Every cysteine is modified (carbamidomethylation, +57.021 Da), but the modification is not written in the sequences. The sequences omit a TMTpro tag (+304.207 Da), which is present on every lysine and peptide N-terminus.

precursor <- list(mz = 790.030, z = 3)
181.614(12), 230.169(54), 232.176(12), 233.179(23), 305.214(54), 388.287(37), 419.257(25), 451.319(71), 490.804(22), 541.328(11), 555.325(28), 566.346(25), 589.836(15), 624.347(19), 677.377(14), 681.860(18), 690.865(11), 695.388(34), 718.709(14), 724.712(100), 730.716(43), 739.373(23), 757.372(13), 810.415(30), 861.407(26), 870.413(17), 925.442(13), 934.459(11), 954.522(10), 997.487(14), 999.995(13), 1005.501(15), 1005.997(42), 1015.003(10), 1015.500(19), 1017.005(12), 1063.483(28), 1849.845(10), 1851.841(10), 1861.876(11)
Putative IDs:
* NKEES(+79.97)S(+79.97)DDEDK: firm, 99%
Modified residues: phosphorylation on S5 and phosphorylation on S6
Theoretical neutral mass: 2367.0702 Da
Source protein: Protein DEK (DEK, P35659)
Position in protein: 239-249
Residues whose order the peaks leave open: K2-E3
Annotation: 305.214: cleaved tag, 419.257: b1, 451.319: y1, 490.804: b3++, 555.325: b4++, 566.346: y2, 589.836: b5-H3PO4++, 677.377: y3-H2O, 695.388: y3, 757.372: precursor-H3PO4+++, 810.415: y4, 925.442: y5, 1851.841: y10-H3PO4

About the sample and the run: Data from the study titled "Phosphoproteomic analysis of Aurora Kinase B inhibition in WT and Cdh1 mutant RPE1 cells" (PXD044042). Material from Homo sapiens was analysed. Experimental condition: strain: RPE1; material: cells; tmt mix: wild type and Cdh1 mutant, barasertib and untreated. The protease used was trypsin. How were the spectra acquired? On Orbitrap Eclipse, using HCD.